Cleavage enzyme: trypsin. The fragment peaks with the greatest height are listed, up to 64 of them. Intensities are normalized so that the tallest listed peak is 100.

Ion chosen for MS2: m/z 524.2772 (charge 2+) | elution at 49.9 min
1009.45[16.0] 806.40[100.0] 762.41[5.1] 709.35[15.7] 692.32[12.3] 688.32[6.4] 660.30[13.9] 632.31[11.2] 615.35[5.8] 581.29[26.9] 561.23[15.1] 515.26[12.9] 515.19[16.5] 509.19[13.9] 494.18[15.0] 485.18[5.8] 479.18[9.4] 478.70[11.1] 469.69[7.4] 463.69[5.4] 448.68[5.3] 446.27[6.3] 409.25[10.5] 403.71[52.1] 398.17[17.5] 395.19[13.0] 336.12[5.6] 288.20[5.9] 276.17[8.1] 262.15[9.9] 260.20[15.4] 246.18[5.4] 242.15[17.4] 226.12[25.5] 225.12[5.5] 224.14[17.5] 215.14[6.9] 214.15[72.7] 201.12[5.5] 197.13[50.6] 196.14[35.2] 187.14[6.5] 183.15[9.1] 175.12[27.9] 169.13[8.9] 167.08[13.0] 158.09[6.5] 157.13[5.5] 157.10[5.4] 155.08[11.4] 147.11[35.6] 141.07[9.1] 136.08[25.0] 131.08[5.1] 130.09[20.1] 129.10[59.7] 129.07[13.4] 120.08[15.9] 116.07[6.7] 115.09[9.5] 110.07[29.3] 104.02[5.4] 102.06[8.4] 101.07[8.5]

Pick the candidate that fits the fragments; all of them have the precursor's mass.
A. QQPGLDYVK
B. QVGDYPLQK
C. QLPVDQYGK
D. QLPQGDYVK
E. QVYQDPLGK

D = QLPQGDYVK.

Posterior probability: 99%
Fragment ions: a1 at 101.07; y1-H2O at 129.10; y1-NH3 at 130.09; immonium Y at 136.08; y1 at 147.11; a2 at 214.15; b2-H2O at 224.14; b2-NH3 at 225.12; internal PQ at 226.12; b2 at 242.15; y2 at 246.18; internal GDY at 336.12; y7-NH3++ at 395.19; internal PQGD at 398.17; y7++ at 403.71; y3 at 409.25; internal PQGDY at 561.23; y5 at 581.29; internal PQGDYV at 660.30; y6-NH3 at 692.32; y6 at 709.35; y7 at 806.40